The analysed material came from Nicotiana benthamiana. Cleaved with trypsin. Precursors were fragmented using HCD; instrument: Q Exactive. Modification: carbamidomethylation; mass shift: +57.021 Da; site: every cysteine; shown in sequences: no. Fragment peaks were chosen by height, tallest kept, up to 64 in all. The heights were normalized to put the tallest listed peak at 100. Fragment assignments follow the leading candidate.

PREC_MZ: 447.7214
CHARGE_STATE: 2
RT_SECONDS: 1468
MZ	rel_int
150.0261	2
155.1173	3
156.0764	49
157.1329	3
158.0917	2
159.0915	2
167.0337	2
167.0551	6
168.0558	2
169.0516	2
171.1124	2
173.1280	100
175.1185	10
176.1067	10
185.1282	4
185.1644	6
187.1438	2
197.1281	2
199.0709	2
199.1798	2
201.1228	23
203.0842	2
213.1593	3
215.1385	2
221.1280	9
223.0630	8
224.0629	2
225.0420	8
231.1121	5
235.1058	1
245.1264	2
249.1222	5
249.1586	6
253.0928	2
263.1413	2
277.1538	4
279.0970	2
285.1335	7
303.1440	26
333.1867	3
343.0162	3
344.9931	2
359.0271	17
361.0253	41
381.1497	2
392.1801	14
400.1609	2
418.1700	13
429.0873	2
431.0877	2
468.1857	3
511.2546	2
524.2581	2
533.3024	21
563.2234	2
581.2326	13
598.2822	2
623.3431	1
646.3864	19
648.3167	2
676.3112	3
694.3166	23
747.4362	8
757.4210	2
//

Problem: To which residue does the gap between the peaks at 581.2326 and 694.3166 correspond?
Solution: Here the gap is 113.0840, a match for leucine or isoleucine (L/I) with its residue mass of 113.0841.

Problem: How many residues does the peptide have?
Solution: 7 amino acid residues.

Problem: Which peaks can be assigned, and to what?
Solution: y1 (156.0764) | y2 (303.1440) | y3 (418.1700) | y4 (581.2326) | y5 (694.3166) | b2 (201.1228) | y2-H2O (285.1335) | y3-H2O (400.1609) | y4-H2O (563.2234) | y5-H2O (676.3112) | a2 (173.1280) | internal VL-CO (185.1644) | internal VL (213.1593) | internal LY-CO (249.1586) | internal LY (277.1538) | internal YD (279.0970) | internal LYD (392.1801)

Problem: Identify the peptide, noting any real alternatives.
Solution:
1) TVLYDFH - 98%